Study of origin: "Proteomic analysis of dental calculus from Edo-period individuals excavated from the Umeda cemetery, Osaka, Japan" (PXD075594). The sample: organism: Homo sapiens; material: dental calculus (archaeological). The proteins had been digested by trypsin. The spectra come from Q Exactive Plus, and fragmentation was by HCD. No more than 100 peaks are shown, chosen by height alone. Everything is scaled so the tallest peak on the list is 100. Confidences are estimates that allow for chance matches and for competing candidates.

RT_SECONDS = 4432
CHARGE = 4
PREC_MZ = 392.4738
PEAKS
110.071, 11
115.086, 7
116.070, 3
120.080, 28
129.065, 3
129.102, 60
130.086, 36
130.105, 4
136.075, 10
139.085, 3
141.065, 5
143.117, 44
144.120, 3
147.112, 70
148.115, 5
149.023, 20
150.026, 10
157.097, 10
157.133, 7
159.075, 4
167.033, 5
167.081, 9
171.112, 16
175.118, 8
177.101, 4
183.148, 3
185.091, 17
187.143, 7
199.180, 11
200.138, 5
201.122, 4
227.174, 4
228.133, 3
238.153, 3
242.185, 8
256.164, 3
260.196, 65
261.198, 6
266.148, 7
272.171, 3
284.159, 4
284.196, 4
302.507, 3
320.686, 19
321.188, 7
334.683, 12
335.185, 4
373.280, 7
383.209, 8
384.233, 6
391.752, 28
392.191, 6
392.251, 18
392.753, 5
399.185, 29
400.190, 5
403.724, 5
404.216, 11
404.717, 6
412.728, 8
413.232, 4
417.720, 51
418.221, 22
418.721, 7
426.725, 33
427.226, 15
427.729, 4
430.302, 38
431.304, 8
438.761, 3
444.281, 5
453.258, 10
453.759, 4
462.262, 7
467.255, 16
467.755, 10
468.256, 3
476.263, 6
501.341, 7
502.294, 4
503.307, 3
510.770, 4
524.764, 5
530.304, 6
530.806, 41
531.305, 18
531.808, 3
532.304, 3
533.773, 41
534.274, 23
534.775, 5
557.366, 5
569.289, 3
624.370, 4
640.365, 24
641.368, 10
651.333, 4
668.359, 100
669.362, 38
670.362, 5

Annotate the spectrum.
147.112 [y1]; 260.196 [y2]; 373.280 [y3]; 187.143 [y3++]; 430.302 [y4]; 501.341 [y5]; 228.133 [b3]; 384.233 [b4]; 668.359 [b6]; 334.683 [b6++]; 383.209 [b7++]; 426.725 [b8++]; 476.263 [b9++]; 533.773 [b10++]; 569.289 [b11++]; 129.102 [y1-H2O]; 130.086 [y1-NH3]; 242.185 [y2-H2O]; 651.333 [b6-NH3]; 417.720 [b8-H2O++]; 467.255 [b9-H2O++]; 524.764 [b10-H2O++]; 200.138 [a3]; 640.365 [a6]; 129.065 [int. AG]; 143.117 [int. GL-CO]; 157.097 [int. PS-CO]; 167.081 [int. PS-H2O]; 171.112 [int. GL]; 185.091 [int. PS]; 199.180 [int. II-CO]; 227.174 [int. II]; 266.148 [int. PSV-H2O]; 284.159 [int. PSV]; 284.196 [int. GII]; 399.185 [int. PSVN(deam)]; 110.071 [imm H]; 120.080 [imm F]; 130.105 [y1-H2O iso1]; 144.120 [int. GL-CO iso1]; 148.115 [y1 iso1]; 261.198 [y2 iso1]; 335.185 [b6++ iso1]; 400.190 [int. PSVN(deam) iso1]; 418.221 [b8-H2O++ iso1]; 418.721 [b8-H2O++ iso2]; 427.226 [b8++ iso1]; 427.729 [b8++ iso2]; 431.304 [y4 iso1]; 467.755 [b9-H2O++ iso1]; 468.256 [b9-H2O++ iso2]; 534.274 [b10++ iso1]; 534.775 [b10++ iso2]; 641.368 [a6 iso1]; 669.362 [b6 iso1]; 670.362 [b6 iso2]

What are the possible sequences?
GGLRFHPSVN(deam)AGIIK
Assignment confidence: very strong

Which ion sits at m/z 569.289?
The peak at m/z 569.289 is the ion b11++, which here means the first 11 residues (GGLRFHPSVNA), charge 2+.

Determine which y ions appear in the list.
y1, y2, y3, y4 and y5.

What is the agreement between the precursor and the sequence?
The expected m/z is 392.4742, making the error -1.1 ppm.

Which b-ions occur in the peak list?
b3, b4, b6, b7, b8, b9, b10 and b11.